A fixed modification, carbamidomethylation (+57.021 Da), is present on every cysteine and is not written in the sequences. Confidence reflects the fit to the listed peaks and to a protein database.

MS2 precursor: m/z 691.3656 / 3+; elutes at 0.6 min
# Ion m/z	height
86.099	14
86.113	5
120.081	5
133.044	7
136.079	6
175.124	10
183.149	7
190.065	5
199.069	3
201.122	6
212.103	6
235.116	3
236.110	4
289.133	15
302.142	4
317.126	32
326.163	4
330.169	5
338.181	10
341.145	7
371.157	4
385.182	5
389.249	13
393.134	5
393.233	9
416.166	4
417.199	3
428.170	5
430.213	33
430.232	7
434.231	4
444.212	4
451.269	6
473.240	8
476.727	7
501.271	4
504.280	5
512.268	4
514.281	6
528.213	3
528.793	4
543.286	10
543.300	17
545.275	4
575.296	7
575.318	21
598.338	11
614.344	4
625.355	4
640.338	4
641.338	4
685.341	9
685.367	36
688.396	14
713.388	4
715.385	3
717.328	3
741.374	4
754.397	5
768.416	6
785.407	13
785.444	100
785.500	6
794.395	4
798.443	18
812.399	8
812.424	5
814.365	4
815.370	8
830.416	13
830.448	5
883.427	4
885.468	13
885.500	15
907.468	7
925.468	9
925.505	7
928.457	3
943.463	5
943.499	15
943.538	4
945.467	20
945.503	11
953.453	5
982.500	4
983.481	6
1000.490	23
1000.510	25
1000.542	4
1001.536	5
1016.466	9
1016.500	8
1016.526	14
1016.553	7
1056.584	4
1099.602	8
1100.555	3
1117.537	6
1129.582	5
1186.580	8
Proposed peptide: LATQSITDLLACPIADTIR 99%
Calculated mass: 2071.0983 Da | Precursor error: -11.3 ppm | Bonds covered: 12 of 18 | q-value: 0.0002 | Measured neutral mass: 2071.075 Da | Order not fixed by the main ion series: L1-S5, T17-R19
Ion assignments:
mz,ion
785.444,y7
685.367,precursor-H2O(3+)
575.318,y5
945.467,y8
943.499,b9
86.099,Imm-L/I
1016.526,y9
688.396,y6
389.249,y3
885.468,y16-NH3(2+)
830.416,b8
393.233,y7(2+)
473.240,y8(2+)
925.505,b9-H2O
768.416,y7-NH3
504.280,y4
1129.582,y10
812.424,b8-H2O
501.271,b5
614.344,b6
1056.584,b10
928.457,y8-NH3
715.385,b7

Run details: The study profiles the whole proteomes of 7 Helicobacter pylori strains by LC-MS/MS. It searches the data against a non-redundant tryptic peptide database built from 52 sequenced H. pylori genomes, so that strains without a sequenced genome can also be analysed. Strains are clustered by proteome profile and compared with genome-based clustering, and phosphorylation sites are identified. Conditions of this sample: organism: Helicobacter pylori. The digest was prepared with trypsin.